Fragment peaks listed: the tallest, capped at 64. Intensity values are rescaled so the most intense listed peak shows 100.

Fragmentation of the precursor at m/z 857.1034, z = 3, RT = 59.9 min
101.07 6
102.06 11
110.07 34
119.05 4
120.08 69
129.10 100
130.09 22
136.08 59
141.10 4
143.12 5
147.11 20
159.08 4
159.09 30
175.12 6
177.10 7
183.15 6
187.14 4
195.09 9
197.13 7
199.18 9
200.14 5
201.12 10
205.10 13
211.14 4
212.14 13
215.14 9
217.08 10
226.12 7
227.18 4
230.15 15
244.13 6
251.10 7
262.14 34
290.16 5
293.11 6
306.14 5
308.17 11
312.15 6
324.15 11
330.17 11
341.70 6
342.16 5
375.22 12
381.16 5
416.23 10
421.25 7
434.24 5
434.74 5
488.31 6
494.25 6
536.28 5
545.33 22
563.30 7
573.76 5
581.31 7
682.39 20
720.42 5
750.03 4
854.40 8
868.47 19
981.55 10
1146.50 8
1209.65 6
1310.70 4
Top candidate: FGTKFGTDYELTDLLWHGLIDK
Probability: 99%
PTMs: none | Molecular formula: C121H177N27O35 | Calculated mass: 2568.2900 Da | Bonds covered: 16 of 21 | Measured neutral mass: 2568.288 Da | Order taken from the database: F1-G2, G6-D8, Y9-E10, D13-L14
Peak assignments:
129.10 → y1-H2O+
120.08 → Imm-F
136.08 → Imm-Y
262.14 → y2+
110.07 → Imm-H
159.09 → Imm-W
545.33 → y5+
130.09 → y1-NH3+
147.11 → y1+
682.39 → y6+
868.47 → y7+
230.15 → internal TK
212.14 → internal TK-H2O
205.10 → b2+
375.22 → y3+
102.06 → Imm-E
308.17 → internal HGL
330.17 → internal LTD
324.15 → internal WH
981.55 → y8+
217.08 → internal TD
416.23 → b4-H2O+
195.09 → internal HG
199.18 → internal LL-CO
215.14 → internal LT
1146.50 → b10+
854.40 → b8+
421.25 → internal HGLI
197.13 → internal LT-H2O
581.31 → b5+
563.30 → b5-H2O+
177.10 → a2+
293.11 → internal YE
488.31 → y4+
1209.65 → y10+
494.25 → internal LWHG
244.13 → y2-H2O+
312.15 → internal LTD-H2O
341.70 → y6++
306.14 → b3+
434.74 → y7++
381.16 → internal WHG
573.76 → b10++
434.24 → b4+
159.08 → internal GT
227.18 → internal LL
1310.70 → y11+
187.14 → internal LT-CO

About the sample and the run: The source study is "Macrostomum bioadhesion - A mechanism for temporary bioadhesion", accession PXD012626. Organism of origin: Macrostomum lignano. Sample conditions: strain: DV1. The peptides come from proteins digested with trypsin. Instrument: Q Exactive (fragmentation by HCD).